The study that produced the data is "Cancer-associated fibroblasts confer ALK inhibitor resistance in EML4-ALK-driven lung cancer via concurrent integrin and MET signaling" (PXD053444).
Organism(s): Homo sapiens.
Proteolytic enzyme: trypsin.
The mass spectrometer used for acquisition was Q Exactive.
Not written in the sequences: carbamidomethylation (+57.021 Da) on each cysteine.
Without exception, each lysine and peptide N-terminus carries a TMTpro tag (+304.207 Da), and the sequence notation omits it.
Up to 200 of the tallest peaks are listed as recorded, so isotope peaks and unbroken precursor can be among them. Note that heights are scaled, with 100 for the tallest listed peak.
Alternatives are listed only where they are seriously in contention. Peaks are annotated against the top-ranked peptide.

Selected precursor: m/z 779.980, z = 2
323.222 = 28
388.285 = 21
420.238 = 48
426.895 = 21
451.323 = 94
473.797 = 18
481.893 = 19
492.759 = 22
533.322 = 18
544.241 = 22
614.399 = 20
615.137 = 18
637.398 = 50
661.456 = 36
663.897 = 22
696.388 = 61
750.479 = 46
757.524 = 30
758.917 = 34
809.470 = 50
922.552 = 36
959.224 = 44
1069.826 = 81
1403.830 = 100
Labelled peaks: [(451.323, "y1 +K"), (637.398, "y2 +W"), (750.479, "y3 +L"), (420.238, "b1 +D"), (533.322, "b2 +L"), (696.388, "b3 +Y"), (809.470, "b4 +I"), (922.552, "b5 +L")]
Proposed sequence: DLYILWK
Chance of being right: 99%
Modifications: only the fixed ones
Calculated monoisotopic mass: 1557.9416 Da
Matched intensity: 43%
Bonds covered: 6 of 6
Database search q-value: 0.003
Taxon: Homo sapiens
Residues whose order the peaks leave open: none